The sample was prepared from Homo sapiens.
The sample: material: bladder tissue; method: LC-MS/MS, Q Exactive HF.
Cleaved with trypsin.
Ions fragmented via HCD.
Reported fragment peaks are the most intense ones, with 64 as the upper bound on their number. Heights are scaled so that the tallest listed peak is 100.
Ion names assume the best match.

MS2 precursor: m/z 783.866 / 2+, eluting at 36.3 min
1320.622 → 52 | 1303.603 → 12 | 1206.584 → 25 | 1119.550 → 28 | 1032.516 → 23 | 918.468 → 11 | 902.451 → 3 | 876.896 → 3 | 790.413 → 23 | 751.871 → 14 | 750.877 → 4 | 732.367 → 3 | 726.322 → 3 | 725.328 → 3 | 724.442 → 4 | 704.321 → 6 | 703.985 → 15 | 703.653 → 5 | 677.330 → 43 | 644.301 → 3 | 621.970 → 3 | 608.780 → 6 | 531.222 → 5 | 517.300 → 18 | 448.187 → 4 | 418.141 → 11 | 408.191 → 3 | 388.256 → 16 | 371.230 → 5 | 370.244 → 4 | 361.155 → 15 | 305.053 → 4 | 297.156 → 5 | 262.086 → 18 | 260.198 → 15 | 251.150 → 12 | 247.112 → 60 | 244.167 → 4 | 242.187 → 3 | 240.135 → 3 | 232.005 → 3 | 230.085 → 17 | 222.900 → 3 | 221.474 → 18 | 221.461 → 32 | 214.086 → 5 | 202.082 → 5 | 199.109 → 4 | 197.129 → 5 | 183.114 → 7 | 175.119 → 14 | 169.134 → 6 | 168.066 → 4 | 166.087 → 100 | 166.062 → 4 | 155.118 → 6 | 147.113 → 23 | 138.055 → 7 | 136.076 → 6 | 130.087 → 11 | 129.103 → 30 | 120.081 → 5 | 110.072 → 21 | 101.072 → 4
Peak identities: y1 +K = 147.11 | y2 +L = 260.20 | y3 +Q = 388.26 | y4 +E = 517.30 | y5 +C(cam) = 677.33 | y6 +L = 790.41 | y7 +Q = 918.47 | y8 +N = 1032.52 | y9 +S = 1119.55 | y10 +S = 1206.58 | y11 +N = 1320.62 | b2 +VM(ox) = 247.11 | b3 +N = 361.16 | b4 +S = 448.19 | y1-H2O = 129.10 | y1-NH3 = 130.09 | y2-H2O = 242.19 | y3-H2O = 370.24 | y3-NH3 = 371.23 | y11-NH3 = 1303.60 | y12-H2O^2 = 725.33 | b2-CH4SO = 183.11 | b3-CH4SO = 297.16 | parent-CH4SO^2 = 751.87 | internal NS = 202.08 | internal M(ox)N = 262.09 | internal C(cam)EQ = 418.14 | internal QLC(cam)E = 531.22 | immonium Q = 101.07
Top hit: VM(ox)NSSNQLC(cam)EQLK (very strong)
Precursor neutral mass: 1565.717 Da